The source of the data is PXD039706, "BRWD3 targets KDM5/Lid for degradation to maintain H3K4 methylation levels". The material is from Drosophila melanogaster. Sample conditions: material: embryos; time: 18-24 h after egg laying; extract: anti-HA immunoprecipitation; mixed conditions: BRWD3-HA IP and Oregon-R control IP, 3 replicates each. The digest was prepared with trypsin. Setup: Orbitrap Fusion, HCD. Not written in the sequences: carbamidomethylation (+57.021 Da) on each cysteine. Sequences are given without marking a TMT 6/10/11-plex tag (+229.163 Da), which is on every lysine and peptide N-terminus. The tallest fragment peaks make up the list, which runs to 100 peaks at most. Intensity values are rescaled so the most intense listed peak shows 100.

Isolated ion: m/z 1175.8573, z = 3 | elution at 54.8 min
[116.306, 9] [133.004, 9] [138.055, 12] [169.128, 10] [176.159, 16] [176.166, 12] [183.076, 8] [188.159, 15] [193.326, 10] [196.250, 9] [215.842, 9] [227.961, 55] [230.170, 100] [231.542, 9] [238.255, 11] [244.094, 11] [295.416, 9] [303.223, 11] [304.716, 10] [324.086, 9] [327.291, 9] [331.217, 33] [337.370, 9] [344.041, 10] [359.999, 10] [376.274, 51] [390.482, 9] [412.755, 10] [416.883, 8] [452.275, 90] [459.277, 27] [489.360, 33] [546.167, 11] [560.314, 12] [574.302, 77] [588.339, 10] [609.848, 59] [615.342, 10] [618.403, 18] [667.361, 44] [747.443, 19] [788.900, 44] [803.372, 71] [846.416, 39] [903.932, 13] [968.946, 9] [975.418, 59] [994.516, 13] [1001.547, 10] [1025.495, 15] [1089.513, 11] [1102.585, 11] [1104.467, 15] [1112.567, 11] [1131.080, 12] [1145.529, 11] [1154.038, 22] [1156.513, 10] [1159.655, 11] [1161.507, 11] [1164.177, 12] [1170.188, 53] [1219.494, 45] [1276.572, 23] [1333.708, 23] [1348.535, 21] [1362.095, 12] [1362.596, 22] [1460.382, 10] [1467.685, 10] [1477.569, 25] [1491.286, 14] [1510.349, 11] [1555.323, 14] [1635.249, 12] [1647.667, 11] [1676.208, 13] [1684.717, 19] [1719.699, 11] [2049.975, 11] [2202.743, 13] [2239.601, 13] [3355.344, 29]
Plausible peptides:
1. TQDNDGDEDEELEDDQDDVTDREELK - 0.99
Precursor mass error: +1.7 ppm
Bonds covered: 20 of 25
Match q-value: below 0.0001
From protein: Glutamate-rich WD repeat-containing protein 1 (l(2)09851, Q8SYL1)
Position in protein: 123-148
Protein's organism: Drosophila melanogaster
Ions assigned:
376.274 y_1
489.360 y_2
618.403 y_3
747.443 y_4
452.275 y_5^2
560.314 y_7^2
609.848 y_8^2
1333.708 y_9
667.361 y_9^2
788.900 y_11^2
846.416 y_12^2
903.932 y_13^2
1089.513 y_16^2
1154.038 y_17^2
1362.095 y_21^2
331.217 b_1
459.277 b_2
574.302 b_3
803.372 b_5
975.418 b_7
1104.467 b_8
1219.494 b_9
1348.535 b_10
1477.569 b_11
1719.699 b_13
1001.547 y_6-NH3
1102.585 y_7-NH3
1145.529 y_17-NH3^2
303.223 a_1
1170.188 precursor-NH3^3
244.094 QD internal
230.170 cleaved tag
1362.596 y_21^2+i